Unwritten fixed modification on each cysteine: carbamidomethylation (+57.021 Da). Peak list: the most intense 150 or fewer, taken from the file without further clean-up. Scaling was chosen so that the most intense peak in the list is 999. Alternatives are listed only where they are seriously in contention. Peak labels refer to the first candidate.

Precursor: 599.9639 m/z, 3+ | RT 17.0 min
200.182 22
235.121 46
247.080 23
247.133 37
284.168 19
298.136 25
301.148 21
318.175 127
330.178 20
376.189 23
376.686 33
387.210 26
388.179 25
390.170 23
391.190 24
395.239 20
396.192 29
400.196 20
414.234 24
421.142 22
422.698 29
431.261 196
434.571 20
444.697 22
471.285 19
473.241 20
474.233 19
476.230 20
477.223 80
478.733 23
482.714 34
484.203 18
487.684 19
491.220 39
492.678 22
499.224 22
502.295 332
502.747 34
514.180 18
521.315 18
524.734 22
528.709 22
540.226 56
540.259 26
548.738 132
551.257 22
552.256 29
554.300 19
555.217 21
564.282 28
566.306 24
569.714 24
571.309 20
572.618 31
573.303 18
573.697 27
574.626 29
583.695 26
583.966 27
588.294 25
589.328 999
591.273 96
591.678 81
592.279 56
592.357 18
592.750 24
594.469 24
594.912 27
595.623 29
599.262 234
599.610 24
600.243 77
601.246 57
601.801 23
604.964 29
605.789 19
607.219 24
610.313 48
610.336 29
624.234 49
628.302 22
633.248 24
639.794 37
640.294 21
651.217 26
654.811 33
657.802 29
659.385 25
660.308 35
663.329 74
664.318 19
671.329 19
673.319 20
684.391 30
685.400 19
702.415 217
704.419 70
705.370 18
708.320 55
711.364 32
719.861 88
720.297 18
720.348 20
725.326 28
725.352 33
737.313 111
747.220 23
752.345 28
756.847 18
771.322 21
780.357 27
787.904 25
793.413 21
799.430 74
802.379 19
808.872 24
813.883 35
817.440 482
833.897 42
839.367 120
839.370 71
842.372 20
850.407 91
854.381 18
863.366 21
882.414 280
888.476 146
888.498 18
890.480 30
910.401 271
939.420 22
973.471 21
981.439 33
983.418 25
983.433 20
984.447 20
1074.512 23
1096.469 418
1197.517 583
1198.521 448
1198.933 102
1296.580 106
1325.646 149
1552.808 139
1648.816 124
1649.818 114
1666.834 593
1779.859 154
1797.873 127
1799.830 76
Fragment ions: 301.15 = y3-NH3, 318.18 = y3, 414.23 = y4-NH3, 431.26 = y4, 473.24 = b4, 482.71 = b9-NH3(2+), 491.22 = b9(2+), 502.30 = y5, 540.23 = b10-NH3(2+), 548.74 = b10(2+), 571.31 = y6-H2O, 589.33 = y6, 610.31 = b5, 639.79 = b12-H2O(2+), 640.29 = b12-H2O(2+) 13C, 654.81 = y13-NH3(2+), 663.33 = y13(2+), 684.39 = y7-H2O, 685.40 = y7-H2O 13C, 702.42 = y7, 711.36 = y14-NH3(2+), 719.86 = y14(2+), 725.33 = b6, 799.43 = y8-H2O, 817.44 = y8, 839.37 = b7, 882.41 = a8, 888.48 = y9, 910.40 = b8, 981.44 = b9, 1096.47 = b10, 1296.58 = b12, 1325.65 = y13, 1648.82 = y16-H2O, 1649.82 = y16-H2O 13C, 1666.83 = y16, 1797.87 = parent
Hits: {"MDIIHDNAADLSALNGK": "confident, 99%"}
Mods: none
Bond coverage: 13 of 16
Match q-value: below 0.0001
Measured neutral mass: 1796.870 Da
Residues the ladder does not order: D2-I3, N15-K17

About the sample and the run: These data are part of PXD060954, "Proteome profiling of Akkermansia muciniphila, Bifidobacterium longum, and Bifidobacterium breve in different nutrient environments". The sample analysed here came from Akkermansia muciniphila ATCC BAA-835. The sample: strain: ATCC BAA-835; treatment: monoculture; medium: BHI base medium; material: cell pellet; time: 24 h. Peptides were produced with trypsin as the protease. The instrument was timsTOF Pro.